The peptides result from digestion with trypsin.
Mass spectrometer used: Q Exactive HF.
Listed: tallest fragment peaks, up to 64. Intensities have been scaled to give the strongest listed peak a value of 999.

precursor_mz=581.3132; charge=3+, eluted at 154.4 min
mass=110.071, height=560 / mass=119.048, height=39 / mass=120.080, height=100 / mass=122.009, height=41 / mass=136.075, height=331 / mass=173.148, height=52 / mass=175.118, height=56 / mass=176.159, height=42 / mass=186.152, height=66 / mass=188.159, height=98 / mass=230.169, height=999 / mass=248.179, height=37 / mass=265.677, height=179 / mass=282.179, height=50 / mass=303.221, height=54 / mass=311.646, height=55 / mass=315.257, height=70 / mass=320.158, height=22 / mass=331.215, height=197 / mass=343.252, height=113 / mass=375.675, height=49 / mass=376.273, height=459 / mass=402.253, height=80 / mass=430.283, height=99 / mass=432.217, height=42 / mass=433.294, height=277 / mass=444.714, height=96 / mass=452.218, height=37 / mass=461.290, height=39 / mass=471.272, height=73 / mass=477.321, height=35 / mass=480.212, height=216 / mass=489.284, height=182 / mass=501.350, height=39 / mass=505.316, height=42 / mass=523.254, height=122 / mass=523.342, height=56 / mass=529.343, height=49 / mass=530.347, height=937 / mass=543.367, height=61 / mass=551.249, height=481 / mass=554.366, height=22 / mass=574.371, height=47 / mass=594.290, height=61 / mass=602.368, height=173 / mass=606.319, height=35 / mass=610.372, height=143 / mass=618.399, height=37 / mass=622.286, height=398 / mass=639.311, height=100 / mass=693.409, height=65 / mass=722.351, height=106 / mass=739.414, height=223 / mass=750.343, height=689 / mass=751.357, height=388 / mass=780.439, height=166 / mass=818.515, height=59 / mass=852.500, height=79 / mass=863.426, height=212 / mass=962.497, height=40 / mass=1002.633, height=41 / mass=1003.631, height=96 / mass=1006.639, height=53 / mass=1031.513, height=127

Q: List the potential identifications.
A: (tmt)-TC(mmts)AAQLVSYPGK(tmt) (almost certain)

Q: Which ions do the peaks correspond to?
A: y1+ = 376.27, y2+ = 433.29, y3+ = 530.35, y3++ = 265.68, y4+ = 693.41, y5+ = 780.44, b1+ = 331.22, b2+ = 480.21, b3+ = 551.25, b4+ = 622.29, b5+ = 750.34, b6+ = 863.43, b7+ = 962.50, b8-H2O+ = 1031.51, a1+ = 303.22, a2+ = 452.22, a3+ = 523.25, a4+ = 594.29, a5+ = 722.35, immonium Y = 136.08, whole tag = 230.17